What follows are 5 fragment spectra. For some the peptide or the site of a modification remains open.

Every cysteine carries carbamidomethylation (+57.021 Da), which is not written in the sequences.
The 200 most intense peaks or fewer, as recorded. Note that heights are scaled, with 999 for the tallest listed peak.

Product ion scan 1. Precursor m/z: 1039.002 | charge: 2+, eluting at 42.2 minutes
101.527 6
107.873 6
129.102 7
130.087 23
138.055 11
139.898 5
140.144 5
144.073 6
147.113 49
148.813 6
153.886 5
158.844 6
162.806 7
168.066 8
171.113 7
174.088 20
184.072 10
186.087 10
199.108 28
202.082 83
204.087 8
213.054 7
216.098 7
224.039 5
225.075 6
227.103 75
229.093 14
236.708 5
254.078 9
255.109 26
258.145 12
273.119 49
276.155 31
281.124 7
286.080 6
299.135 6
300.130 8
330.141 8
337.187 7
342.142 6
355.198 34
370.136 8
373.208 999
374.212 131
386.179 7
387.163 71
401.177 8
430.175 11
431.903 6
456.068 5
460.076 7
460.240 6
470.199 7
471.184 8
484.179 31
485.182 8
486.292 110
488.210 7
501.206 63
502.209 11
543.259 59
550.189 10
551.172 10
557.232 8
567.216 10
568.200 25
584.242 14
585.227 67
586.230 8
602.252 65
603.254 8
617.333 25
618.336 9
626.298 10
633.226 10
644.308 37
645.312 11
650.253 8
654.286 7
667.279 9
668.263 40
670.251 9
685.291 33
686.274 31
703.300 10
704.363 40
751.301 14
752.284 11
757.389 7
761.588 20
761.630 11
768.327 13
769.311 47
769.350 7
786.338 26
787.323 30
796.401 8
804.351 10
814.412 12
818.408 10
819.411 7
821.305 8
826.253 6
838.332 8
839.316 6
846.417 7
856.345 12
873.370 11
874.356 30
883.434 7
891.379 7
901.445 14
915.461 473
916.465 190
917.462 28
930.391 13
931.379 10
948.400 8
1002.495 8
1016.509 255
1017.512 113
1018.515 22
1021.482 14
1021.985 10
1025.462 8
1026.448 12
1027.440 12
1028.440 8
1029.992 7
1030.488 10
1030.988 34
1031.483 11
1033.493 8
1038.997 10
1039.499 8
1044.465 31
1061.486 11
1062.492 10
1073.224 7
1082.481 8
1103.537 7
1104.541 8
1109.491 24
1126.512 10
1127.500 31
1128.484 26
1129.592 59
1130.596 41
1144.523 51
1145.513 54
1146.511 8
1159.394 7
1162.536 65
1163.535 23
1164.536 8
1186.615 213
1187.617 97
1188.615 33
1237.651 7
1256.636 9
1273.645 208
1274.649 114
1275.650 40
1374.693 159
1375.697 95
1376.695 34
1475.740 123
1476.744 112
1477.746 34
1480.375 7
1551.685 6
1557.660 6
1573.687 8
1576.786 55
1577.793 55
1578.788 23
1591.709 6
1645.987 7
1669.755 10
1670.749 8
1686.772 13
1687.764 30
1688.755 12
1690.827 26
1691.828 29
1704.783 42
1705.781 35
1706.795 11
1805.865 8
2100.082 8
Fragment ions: 147.11 is y1+ +K; 276.16 is y2+ +E; 373.21 is y3+ +P; 486.29 is y4+ +I; 617.33 is y5+ +M; 704.36 is y6+ +S; 818.41 is y7+ +N; 915.46 is y8+ +P; 1016.51 is y9+ +T; 1129.59 is y10+ +L; 1186.62 is y11+ +G; 1273.65 is y12+ +S; 1374.69 is y13+ +T; 1475.74 is y14+ +T; 1576.79 is y15+ +T; 1690.83 is y16+ +N; 202.08 is b2+ +NS; 273.12 is b3+ +A; 387.16 is b4+ +N; 501.21 is b5+ +N; 602.25 is b6+ +T; 703.30 is b7+ +T; 804.35 is b8+ +T; 891.38 is b9+ +S; 948.40 is b10+ +G; 1061.49 is b11+ +L; 1162.54 is b12+ +T; 1591.71 is b16+; 1704.78 is b17+ +I; 129.10 is y1-H2O+; 130.09 is y1-NH3+; 258.15 is y2-H2O+; 355.20 is y3-H2O+; 184.07 is b2-H2O+; 255.11 is b3-H2O+; 370.14 is b4-NH3+; 484.18 is b5-NH3+; 584.24 is b6-H2O+; 585.23 is b6-NH3+; 685.29 is b7-H2O+; 686.27 is b7-NH3+; 786.34 is b8-H2O+; 787.32 is b8-NH3+; 873.37 is b9-H2O+; 874.36 is b9-NH3+; 930.39 is b10-H2O+; 931.38 is b10-NH3+; 1044.47 is b11-NH3+; 1144.52 is b12-H2O+; 1145.51 is b12-NH3+; 1573.69 is b16-H2O+; 1686.77 is b17-H2O+; 1687.76 is b17-NH3+; 174.09 is a2+; 1033.49 is a11+; 1029.99 is precursor-H2O++; 1030.49 is precursor-NH3++; 1039.00 is precursor++; 171.11 is internal-GL; 186.09 is internal-AN; 199.11 is internal-TP; 216.10 is internal-NT; 227.10 is internal-PE; 229.09 is internal-NN; 281.12 is internal-PNS-H2O; 299.14 is internal-PNS; 300.13 is internal-ANN; 330.14 is internal-NNT; 401.18 is internal-ANNT; 430.18 is internal-PNSM; 543.26 is internal-PNSMI; 374.21 is y3+ isotope; 485.18 is b5-NH3+ isotope; 502.21 is b5+ isotope; 586.23 is b6-NH3+ isotope; 603.25 is b6+ isotope; 618.34 is y5+ isotope; 819.41 is y7+ isotope; 916.47 is y8+ isotope; 917.46 is y8+ 2nd isotope; 1017.51 is y9+ isotope; 1018.52 is y9+ 2nd isotope; 1039.50 is precursor++ isotope; 1062.49 is b11+ isotope; 1130.60 is y10+ isotope; 1146.51 is b12-NH3+ isotope; 1163.54 is b12+ isotope; 1164.54 is b12+ 2nd isotope; 1187.62 is y11+ isotope; 1188.62 is y11+ 2nd isotope; 1274.65 is y12+ isotope; 1275.65 is y12+ 2nd isotope; 1375.70 is y13+ isotope; 1376.70 is y13+ 2nd isotope; 1476.74 is y14+ isotope; 1477.75 is y14+ 2nd isotope; 1577.79 is y15+ isotope; 1578.79 is y15+ 2nd isotope; 1688.76 is b17-NH3+ isotope; 1691.83 is y16+ isotope; 1705.78 is b17+ isotope; 1706.80 is b17+ 2nd isotope
Peptide call: NSANNTTTSGLTPNSMIPEK 99%
Monoisotopic mass: 2075.9793 Da
Matched intensity: 86%
Bond coverage: 18 of 19
Protein match: Zinc finger protein 618 (ZNF618, Q5T7W0)
Residues: 445-464

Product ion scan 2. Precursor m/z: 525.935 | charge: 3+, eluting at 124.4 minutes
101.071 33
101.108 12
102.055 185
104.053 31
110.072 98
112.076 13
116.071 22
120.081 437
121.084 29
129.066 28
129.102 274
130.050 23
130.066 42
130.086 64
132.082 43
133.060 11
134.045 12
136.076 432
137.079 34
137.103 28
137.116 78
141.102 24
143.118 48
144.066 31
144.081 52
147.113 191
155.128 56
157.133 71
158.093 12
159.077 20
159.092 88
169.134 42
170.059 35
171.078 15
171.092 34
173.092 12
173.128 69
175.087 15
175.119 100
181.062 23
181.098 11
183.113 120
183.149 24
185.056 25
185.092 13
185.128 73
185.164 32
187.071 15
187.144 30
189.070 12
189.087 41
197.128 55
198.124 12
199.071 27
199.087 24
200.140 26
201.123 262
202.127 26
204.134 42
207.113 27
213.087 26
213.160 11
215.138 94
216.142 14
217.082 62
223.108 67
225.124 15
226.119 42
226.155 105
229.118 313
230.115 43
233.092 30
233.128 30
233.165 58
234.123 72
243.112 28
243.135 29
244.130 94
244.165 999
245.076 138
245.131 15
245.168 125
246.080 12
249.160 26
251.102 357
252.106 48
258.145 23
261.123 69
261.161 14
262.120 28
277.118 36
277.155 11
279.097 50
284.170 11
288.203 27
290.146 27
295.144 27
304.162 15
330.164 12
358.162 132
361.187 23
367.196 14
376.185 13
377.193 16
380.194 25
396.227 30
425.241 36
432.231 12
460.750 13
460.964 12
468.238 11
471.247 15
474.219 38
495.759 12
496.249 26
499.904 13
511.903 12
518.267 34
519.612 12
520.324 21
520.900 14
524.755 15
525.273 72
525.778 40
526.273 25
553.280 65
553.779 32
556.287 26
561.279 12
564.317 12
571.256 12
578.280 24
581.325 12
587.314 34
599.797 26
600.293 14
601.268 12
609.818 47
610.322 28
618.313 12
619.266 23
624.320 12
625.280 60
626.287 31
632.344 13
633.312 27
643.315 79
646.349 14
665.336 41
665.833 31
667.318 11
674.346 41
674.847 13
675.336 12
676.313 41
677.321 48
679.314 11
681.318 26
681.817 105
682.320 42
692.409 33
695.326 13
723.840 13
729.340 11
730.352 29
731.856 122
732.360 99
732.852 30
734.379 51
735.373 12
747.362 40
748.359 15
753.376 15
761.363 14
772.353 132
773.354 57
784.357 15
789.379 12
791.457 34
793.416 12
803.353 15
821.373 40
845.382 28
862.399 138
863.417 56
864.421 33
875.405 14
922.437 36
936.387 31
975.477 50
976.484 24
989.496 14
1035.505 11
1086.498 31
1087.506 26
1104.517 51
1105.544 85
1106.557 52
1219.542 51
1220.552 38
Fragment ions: 147.11 is y1+ +K; 244.17 is y2+ +P; 474.22 is y4+ +DD; 587.31 is y5+ +L; 734.38 is y6+ +F; 863.42 is y7+ +Q[Deamidated]; 496.25 is y8++ +K; 1105.54 is y9+ +N; 553.28 is y9++; 609.82 is y10++ +I; 674.35 is y11++ +E; 731.86 is y12++ +D; 229.12 is b2+ +LD; 358.16 is b3+ +E; 471.25 is b4+ +I; 989.50 is b8+; 129.10 is y1-H2O+; 130.09 is y1-NH3+; 226.16 is y2-H2O+; 171.09 is y3-H2O++; 665.34 is y11-H2O++; 201.12 is a2+; 330.16 is a3+; 376.19 is internal-FLD; 101.11 is imm K; 102.06 is imm E; 120.08 is imm F; 121.08 is imm F isotope; 202.13 is a2+ isotope; 245.17 is y2+ isotope; 553.78 is y9++ isotope; 610.32 is y10++ isotope; 665.83 is y11-H2O++ isotope; 674.85 is y11++ isotope; 732.36 is y12++ isotope; 864.42 is y7+ isotope; 1106.56 is y9+ isotope
Peptide call: LDEINKQ[Deamidated]FLDDPK 95%
Monoisotopic mass: 1574.7828 Da
Matched intensity: 40%
Bond coverage: 11 of 12
Protein match: Allograft inflammatory factor 1 (AIF1, P55008)
Residues: 24-36

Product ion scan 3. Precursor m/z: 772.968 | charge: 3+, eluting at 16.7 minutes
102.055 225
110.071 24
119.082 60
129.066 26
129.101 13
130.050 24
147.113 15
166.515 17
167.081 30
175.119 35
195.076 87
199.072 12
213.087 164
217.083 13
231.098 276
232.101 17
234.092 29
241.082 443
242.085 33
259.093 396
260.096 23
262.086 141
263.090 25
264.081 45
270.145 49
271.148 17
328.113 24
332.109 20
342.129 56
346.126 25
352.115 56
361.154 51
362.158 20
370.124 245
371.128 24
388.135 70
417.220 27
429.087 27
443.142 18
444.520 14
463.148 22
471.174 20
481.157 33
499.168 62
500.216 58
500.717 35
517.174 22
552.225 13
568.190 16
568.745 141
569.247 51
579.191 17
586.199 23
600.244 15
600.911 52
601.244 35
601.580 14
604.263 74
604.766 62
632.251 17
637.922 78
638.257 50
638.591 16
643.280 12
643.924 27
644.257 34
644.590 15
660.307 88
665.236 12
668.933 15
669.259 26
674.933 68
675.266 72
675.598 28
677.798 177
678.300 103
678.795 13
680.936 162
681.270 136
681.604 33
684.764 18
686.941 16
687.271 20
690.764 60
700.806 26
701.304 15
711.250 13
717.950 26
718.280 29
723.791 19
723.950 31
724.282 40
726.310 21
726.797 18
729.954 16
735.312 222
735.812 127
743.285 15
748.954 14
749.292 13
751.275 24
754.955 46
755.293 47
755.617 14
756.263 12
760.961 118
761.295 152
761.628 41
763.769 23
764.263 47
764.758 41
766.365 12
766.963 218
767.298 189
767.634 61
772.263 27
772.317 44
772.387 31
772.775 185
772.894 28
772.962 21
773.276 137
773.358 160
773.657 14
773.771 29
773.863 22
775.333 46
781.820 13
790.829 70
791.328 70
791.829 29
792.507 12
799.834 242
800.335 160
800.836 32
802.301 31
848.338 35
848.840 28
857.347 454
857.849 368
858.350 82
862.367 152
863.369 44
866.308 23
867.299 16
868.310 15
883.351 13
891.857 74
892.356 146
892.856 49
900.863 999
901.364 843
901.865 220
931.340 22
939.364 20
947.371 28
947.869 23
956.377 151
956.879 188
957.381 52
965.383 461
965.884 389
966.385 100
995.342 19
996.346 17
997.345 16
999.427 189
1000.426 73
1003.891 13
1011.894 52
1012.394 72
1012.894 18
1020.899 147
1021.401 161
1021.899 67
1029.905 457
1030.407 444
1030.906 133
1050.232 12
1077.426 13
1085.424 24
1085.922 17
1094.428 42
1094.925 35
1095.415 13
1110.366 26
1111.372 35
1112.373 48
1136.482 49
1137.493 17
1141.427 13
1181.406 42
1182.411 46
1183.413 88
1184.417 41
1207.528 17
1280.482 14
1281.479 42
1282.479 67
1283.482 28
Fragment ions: 175.12 is y1+ +R; 417.22 is y3+ +QN; 660.31 is y5+ +NE; 775.33 is y6+ +D; 862.37 is y7+ +S; 999.43 is y8+ +H; 500.22 is y8++; 1136.48 is y9+ +H; 568.75 is y9++; 1207.53 is y10+ +A; 604.26 is y10++; 677.80 is y11++ +F; 735.31 is y12++ +D; 799.83 is y13++ +E; 857.35 is y14++ +D; 900.86 is y15++ +S; 965.38 is y16++ +E; 643.92 is y16+++; 1029.91 is y17++ +E; 686.94 is y17+++; 1094.43 is y18++ +E; 729.95 is y18+++; 259.09 is b2+ +EE; 388.14 is b3+ +E; 517.17 is b4+ +E; 1110.37 is b9+; 1181.41 is b10+ +A; 643.28 is y5-NH3+; 726.31 is y12-H2O++; 726.80 is y12-NH3++; 790.83 is y13-H2O++; 848.34 is y14-H2O++; 891.86 is y15-H2O++; 892.36 is y15-NH3++; 956.38 is y16-H2O++; 1020.90 is y17-H2O++; 1085.42 is y18-H2O++; 241.08 is b2-H2O+; 370.12 is b3-H2O+; 499.17 is b4-H2O+; 586.20 is b5-H2O+; 102.06 is a1+; 231.10 is a2+; 766.96 is precursor-H2O+++; 772.96 is precursor+++; 199.07 is internal-ES-H2O; 217.08 is internal-ES; 328.11 is internal-EES-H2O; 332.11 is internal-ESD; 346.13 is internal-EES; 362.16 is internal-HHS; 110.07 is imm H; 232.10 is a2+ isotope; 242.09 is b2-H2O+ isotope; 260.10 is b2+ isotope; 371.13 is b3-H2O+ isotope; 500.72 is y8++ isotope; 569.25 is y9++ isotope; 604.77 is y10++ isotope; 644.26 is y16+++ isotope; 644.59 is y16+++ 2nd isotope; 678.30 is y11++ isotope; 687.27 is y17+++ isotope; 735.81 is y12++ isotope; 767.30 is precursor-H2O+++ isotope; 767.63 is precursor-H2O+++ 2nd isotope; 791.33 is y13-H2O++ isotope; 791.83 is y13-H2O++ 2nd isotope; 800.34 is y13++ isotope; 800.84 is y13++ 2nd isotope; 848.84 is y14-H2O++ isotope; 857.85 is y14++ isotope; 858.35 is y14++ 2nd isotope; 863.37 is y7+ isotope; 892.86 is y15-NH3++ isotope; 901.36 is y15++ isotope; 901.87 is y15++ 2nd isotope; 956.88 is y16-H2O++ isotope; 957.38 is y16-H2O++ 2nd isotope; 965.88 is y16++ isotope; 966.39 is y16++ 2nd isotope; 1000.43 is y8+ isotope; 1021.40 is y17-H2O++ isotope; 1021.90 is y17-H2O++ 2nd isotope; 1030.41 is y17++ isotope; 1030.91 is y17++ 2nd isotope; 1085.92 is y18-H2O++ isotope; 1094.93 is y18++ isotope; 1111.37 is b9+ isotope; 1112.37 is b9+ 2nd isotope; 1137.49 is y9+ isotope; 1182.41 is b10+ isotope
Peptide call: EEEESDEDFAHHSDNEQNR 99%
Monoisotopic mass: 2315.8799 Da
Matched intensity: 73%
Bond coverage: 16 of 18
Protein match: WASH complex subunit 2A (WASHC2A, Q641Q2)
Residues: 226-244

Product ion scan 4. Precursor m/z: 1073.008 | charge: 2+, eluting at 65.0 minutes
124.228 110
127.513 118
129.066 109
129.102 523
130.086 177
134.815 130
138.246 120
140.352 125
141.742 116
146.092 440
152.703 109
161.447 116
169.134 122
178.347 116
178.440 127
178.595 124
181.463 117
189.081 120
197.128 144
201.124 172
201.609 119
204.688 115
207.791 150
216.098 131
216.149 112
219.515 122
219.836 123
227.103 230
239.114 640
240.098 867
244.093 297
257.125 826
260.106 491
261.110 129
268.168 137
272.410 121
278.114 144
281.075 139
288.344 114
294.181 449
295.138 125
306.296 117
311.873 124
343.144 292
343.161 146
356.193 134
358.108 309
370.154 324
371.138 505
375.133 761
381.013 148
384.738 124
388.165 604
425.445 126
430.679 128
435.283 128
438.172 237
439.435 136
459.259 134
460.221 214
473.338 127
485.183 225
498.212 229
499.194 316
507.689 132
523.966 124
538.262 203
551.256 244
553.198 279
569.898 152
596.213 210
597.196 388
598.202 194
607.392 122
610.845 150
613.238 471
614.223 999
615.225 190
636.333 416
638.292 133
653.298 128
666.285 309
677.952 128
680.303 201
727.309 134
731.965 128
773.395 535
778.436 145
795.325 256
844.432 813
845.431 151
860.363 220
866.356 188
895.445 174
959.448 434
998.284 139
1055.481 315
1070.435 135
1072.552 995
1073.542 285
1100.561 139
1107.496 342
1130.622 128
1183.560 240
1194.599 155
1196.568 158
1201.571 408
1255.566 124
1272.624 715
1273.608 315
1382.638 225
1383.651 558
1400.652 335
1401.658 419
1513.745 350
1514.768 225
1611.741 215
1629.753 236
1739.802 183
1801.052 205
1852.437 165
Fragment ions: 294.18 is y2+ +FK; 636.33 is y5+ +NDI; 773.40 is y6+ +H; 844.43 is y7+ +A; 959.45 is y8+ +D; 1201.57 is y10+ +EI; 1272.62 is y11+ +A; 257.13 is b2+ +QQ; 388.17 is b3+ +M; 129.10 is y1-H2O+; 130.09 is y1-NH3+; 1383.65 is y12-NH3+; 239.11 is b2-H2O+; 240.10 is b2-NH3+; 370.15 is b3-H2O+; 371.14 is b3-NH3+; 498.21 is b4-H2O+; 499.19 is b4-NH3+; 613.24 is b5-H2O+; 614.22 is b5-NH3+; 727.31 is b6-NH3+; 860.36 is b15-H2O++; 216.10 is internal-QD-CO; 244.09 is internal-QD; 260.11 is internal-QM; 343.16 is internal-NDI; 375.13 is internal-MQD; 438.17 is internal-DAHN; 261.11 is internal-QM isotope; 615.23 is b5-NH3+ isotope; 845.43 is y7+ isotope
Peptide call: QQMQDIQAEIDAHNDIFK with an M+1 precursor 85%
Monoisotopic mass: 2143.0004 Da
Matched intensity: 45%
Bond coverage: 9 of 17
Protein match: Utrophin (UTRN, P46939)
Residues: 2490-2507

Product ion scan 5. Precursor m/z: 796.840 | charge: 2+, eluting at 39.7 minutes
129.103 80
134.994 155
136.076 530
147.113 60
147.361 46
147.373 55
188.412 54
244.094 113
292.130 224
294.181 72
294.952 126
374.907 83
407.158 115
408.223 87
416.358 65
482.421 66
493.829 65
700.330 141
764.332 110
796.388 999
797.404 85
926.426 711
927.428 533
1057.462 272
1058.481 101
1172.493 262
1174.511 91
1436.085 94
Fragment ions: 147.11 is y1+ +K; 294.18 is y2+ +F; 408.22 is y3+ +N; 700.33 is y5+ +YE; 926.43 is y7+ +PE; 1057.46 is y8+ +M; 1172.49 is y9+ +D; 292.13 is b3+ +AGY; 129.10 is y1-H2O+; 244.09 is internal-QD; 407.16 is internal-YQD; 136.08 is imm Y; 927.43 is y7+ isotope
Peptide call: AGYQDMPEYENFK with an M+1 precursor 70%; or AGYQ[Deamidated]DMPEYENFK 20%
The extra dalton could be deamidation or an isotope peak.
Protein match: Protein transport protein Sec23B (SEC23B, Q15437)
Residues: 672-684

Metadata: This one is from Homo sapiens. Proteins were subjected to digestion with trypsin. How were the ions fragmented? By HCD.